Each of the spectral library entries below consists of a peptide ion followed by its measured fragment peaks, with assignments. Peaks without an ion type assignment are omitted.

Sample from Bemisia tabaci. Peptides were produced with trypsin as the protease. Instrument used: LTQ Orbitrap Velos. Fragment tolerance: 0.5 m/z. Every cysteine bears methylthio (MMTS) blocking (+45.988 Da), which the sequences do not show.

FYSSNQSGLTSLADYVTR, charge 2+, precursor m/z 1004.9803
'538.29','41' "y4";
'653.33','46' "y5";
'654.33','11' "y5 isotope";
'710.28','14' "b6-NH3";
'724.37','76' "y6";
'725.34','17' "y6 isotope";
'727.34','9' "b6";
'796.33','8' "b7-H2O";
'797.35','11' "b7-NH3 or y15-H2O 2+";
'814.35','9' "b7";
'837.44','43' "y7";
'838.39','9' "y7 isotope";
'849.99','32' "y16 2+";
'924.43','85' "y8";
'925.45','23' "y8 isotope";
'931.51','10' "y17 2+";
'966.36','8' "b9-H2O";
'967.30','16' "b9-NH3";
'984.50','16' "b9";
'1025.39','100' "y9";
'1026.40','35' "y9 isotope";
'1067.34','12' "b10-H2O";
'1068.32','13' "b10-NH3";
'1085.44','13' "b10";
'1138.47','25' "y10";
'1139.53','13' "y10 isotope";
'1172.32','8' "b11";
'1195.50','72' "y11";
'1196.46','33' "y11 isotope";
'1267.43','11' "b12-H2O";
'1268.44','10' "b12-H2O isotope";
'1282.50','89' "y12";
'1283.48','35' "y12 isotope";
'1285.48','12' "b12";
'1338.50','8' "b13-H2O";
'1356.44','9' "b13";
'1410.62','16' "y13";
'1411.60','7' "y13 isotope";
'1454.58','8' "b14-NH3";
'1471.43','15' "b14";
'1472.40','10' "b14 isotope";
'1524.53','12' "y14";
'1698.64','7' "y16";
'1733.56','10' "b16";
'1734.59','8' "b16 isotope"
How sure: 0.99

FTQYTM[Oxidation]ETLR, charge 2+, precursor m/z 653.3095
'249.13','3' "b2";
'288.31','2' "y2";
'389.46','5' "y3";
'512.24','5' "a4";
'518.22','9' "y4";
'520.42','47' "y8-H2O 2+";
'529.31','34' "y8 2+";
'540.20','8' "b4";
'579.89','11' "y9 2+";
'623.25','5' "b5-H2O";
'641.30','5' "b5";
'644.40','100' "prec-H2O 2+";
'665.32','13' "y5";
'666.33','3' "y5 isotope";
'766.36','31' "y6";
'767.38','12' "y6 isotope";
'788.36','3' "b6";
'911.29','3' "y7-H2O";
'917.32','2' "b7";
'929.33','45' "y7";
'930.32','15' "y7 isotope";
'1040.35','3' "y8-NH3";
'1057.33','14' "y8";
'1058.31','7' "y8 isotope";
'1131.30','3' "b9"
How sure: 0.99

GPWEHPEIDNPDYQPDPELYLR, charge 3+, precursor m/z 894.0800
'501.95','11' "y8 2+";
'607.23','3' "b5";
'694.50','9' "b12 2+";
'753.46','11' "y12 2+";
'767.10','8' "b13-H2O 2+ or b13-NH3 2+";
'775.96','20' "b13 2+";
'790.41','20' "y6";
'791.41','8' "y6 isotope";
'831.13','31' "b14-H2O 2+ or b14-NH3 2+";
'840.01','82' "b14 2+";
'905.41','3' "y7";
'946.03','10' "b16 2+";
'994.31','3' "b17 2+";
'1002.36','100' "y8";
'1003.40','45' "y8 isotope";
'1061.43','3' "b9";
'1115.50','3' "b19 2+";
'1130.45','9' "y9";
'1131.43','4' "y9 isotope";
'1175.41','10' "b10";
'1176.40','4' "b10 isotope";
'1293.44','4' "y10";
'1387.42','4' "b12";
'1388.37','3' "b12 isotope";
'1550.43','3' "b13";
'1551.45','3' "b13 isotope";
'1678.48','6' "b14";
'1679.49','4' "b14 isotope"
How sure: 0.99

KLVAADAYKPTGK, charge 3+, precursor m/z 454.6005
'225.26','3' "b2-NH3";
'383.10','28' "y7 2+";
'402.44','9' "y4";
'475.85','5' "y9 2+";
'511.42','19' "y10 2+";
'530.27','5' "y5";
'560.89','76' "y11 2+";
'598.37','9' "b6";
'599.35','3' "b6 isotope";
'617.49','100' "y12 2+";
'693.35','4' "y6";
'694.29','1' "y6 isotope";
'764.50','2' "y7";
'832.35','2' "b8";
'833.39','1' "b8 isotope"
How sure: 0.90

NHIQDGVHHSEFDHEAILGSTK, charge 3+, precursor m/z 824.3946
'505.28','13' "y5";
'608.33','21' "b5";
'689.47','13' "y7";
'764.39','14' "b7";
'785.99','39' "y14 2+";
'854.48','15' "y15 2+";
'901.34','17' "b8";
'923.56','20' "y17-H2O 2+";
'932.55','63' "y17 2+";
'955.49','27' "y9";
'956.43','13' "y9 isotope";
'984.08','11' "b17 2+";
'990.05','32' "y18 2+";
'1045.13','52' "y19-H2O 2+";
'1054.37','17' "y19 2+";
'1068.91','12' "b19 2+";
'1070.42','11' "y10";
'1101.77','17' "y20-H2O 2+";
'1110.60','100' "y20 2+";
'1217.48','12' "y11"
How sure: 0.99